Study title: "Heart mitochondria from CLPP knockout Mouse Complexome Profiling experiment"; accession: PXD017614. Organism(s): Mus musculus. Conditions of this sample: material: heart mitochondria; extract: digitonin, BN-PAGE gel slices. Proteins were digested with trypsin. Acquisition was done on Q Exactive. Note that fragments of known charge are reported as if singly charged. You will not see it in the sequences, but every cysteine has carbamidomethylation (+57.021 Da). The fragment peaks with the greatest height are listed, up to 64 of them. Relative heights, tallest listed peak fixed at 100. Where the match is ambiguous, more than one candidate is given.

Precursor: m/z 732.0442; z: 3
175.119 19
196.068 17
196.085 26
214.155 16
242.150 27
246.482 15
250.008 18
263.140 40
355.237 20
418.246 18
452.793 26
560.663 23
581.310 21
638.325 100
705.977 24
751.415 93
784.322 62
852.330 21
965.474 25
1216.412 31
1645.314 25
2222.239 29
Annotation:
175.119 y1
418.246 y4
581.310 y5
638.325 y6
751.415 y7
Suggested sequence: SDAPNTVATMATAVLIGYGVSR
Est. probability: 0.60
Next best: none in contention
Measured neutral mass: 2193.111 Da